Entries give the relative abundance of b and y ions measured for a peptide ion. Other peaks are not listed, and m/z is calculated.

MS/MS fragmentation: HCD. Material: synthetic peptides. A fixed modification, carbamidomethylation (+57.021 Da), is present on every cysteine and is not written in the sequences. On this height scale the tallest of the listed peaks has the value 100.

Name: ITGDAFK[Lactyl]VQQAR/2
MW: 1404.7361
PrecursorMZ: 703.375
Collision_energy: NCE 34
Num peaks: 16
175.119 44 y1+
215.139 34 b2+
246.156 19 y2+
272.160 6 b3+
374.215 20 y3+
387.187 18 b4+
458.225 4 b5+
474.767 4 y7++
502.273 65 y4+
601.342 86 y5+
801.458 91 y6+
948.526 81 y7+
1019.563 55 y8+
1134.590 18 y9+
1191.612 100 y10+
1292.659 38 y11+

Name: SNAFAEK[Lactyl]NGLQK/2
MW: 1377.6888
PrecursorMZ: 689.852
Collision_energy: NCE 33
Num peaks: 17
147.113 14 y1+
202.082 100 b2+
273.119 78 b3+
275.171 11 y2+
388.255 6 y3+
420.188 6 b4+
445.277 20 y4+
480.261 3 y8++
491.225 4 b5+
553.796 7 y9++
559.320 30 y5+
759.436 38 y6+
888.479 52 y7+
959.516 92 y8+
991.448 1 b9+
1106.584 83 y9+
1177.621 19 y10+

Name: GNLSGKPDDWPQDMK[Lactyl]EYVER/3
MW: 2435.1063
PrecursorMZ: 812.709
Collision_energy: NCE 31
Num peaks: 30
172.072 72 b2+
175.119 95 y1+
285.156 40 b3+
304.162 20 y2+
403.230 19 y3+
448.230 5 y6++
513.750 14 y7++
557.304 13 b6+
566.293 38 y4+
648.304 31 b12++
683.819 91 y10++
695.336 52 y5+
705.818 5 b13++
771.338 6 b14++
834.372 10 y12++
884.411 28 b9+
895.452 42 y6+
1004.459 6 y15++
1017.449 4 b17++
1026.492 38 y7+
1032.970 1 y16++
1070.490 49 b10+
1076.486 24 y17++
1131.505 4 b19++
1133.028 3 y18++
1141.519 100 y8+
1269.578 21 y9+
1295.601 1 b12+
1366.631 27 y10+
1879.817 2 y14+

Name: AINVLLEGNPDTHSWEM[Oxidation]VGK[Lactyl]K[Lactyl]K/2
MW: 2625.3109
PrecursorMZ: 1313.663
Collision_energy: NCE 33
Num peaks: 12
147.113 7 y1+
185.128 21 b2+
299.171 100 b3+
347.229 35 y2+
398.240 85 b4+
511.324 38 b5+
547.345 9 y3+
604.366 33 y4+
624.408 14 b6+
979.513 12 y7+
1252.624 13 y9+
1702.811 24 y13+

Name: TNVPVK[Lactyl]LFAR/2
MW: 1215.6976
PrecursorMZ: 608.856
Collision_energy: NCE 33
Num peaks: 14
175.119 6 y1+
216.098 65 b2+
246.156 2 y2+
315.166 6 b3+
393.224 4 y3+
403.250 1 y6++
412.219 1 b4+
451.777 18 y7++
501.311 2 y8++
506.309 7 y4+
706.425 12 y5+
805.493 11 y6+
902.546 100 y7+
1001.614 9 y8+

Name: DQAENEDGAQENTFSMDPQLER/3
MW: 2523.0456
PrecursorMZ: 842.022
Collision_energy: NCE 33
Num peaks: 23
175.119 18 y1+
244.093 38 b2+
304.162 5 y2+
315.130 13 b3+
321.682 3 y5++
417.246 5 y3+
444.173 6 b4+
545.304 2 y4+
558.215 3 b5+
642.357 100 y5+
687.258 5 b6+
757.384 10 y6+
802.285 1 b7+
833.380 2 y14++
859.306 3 b8+
888.424 11 y7+
930.344 2 b9+
975.456 33 y8+
1058.402 2 b10+
1122.525 18 y9+
1223.573 7 y10+
1337.615 4 y11+
1466.658 3 y12+

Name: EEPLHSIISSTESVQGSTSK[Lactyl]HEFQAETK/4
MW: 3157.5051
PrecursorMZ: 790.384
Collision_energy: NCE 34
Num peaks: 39
147.113 26 y1+
248.160 61 y2+
259.092 20 b2+
377.203 12 y3+
448.240 29 y4+
503.764 3 b9++
576.299 16 y5+
595.296 6 y9++
597.804 6 b11++
606.288 10 b5+
638.812 12 y10++
689.327 14 y18+++
689.336 14 y11++
693.320 18 b6+
723.367 30 y6+
732.852 21 y12++
761.363 100 y13++
806.404 33 b7+
825.392 45 y14++
852.410 31 y7+
874.926 23 y15++
918.442 55 y16++
919.488 41 b8+
982.963 19 y17++
989.469 54 y8+
1006.520 16 b9+
1033.487 8 y18++
1077.003 6 y19++
1093.552 8 b10+
1120.519 8 y20++
1189.585 14 y9+
1194.600 6 b11+
1276.617 21 y10+
1323.643 4 b12+
1377.664 13 y11+
1410.675 6 b13+
1464.697 8 y12+
1521.718 18 y13+
1649.777 5 y14+

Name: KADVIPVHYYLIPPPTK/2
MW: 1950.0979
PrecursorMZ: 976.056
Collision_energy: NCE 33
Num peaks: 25
147.113 5 y1+
200.139 2 b2+
248.160 3 y2+
315.166 7 b3+
345.213 15 y3+
414.235 10 b4+
430.753 2 b8++
442.266 47 y4+
512.285 4 b9++
527.319 13 b5+
539.319 100 y5+
593.816 6 b10++
614.840 2 y10++
650.358 3 b11++
652.403 2 y6+
712.900 2 y12++
723.440 3 b7+
860.499 6 b8+
928.550 2 y8+
1023.562 5 b9+
1091.614 2 y9+
1186.625 7 b10+
1299.710 15 b11+
1412.794 35 b12+
1424.794 12 y12+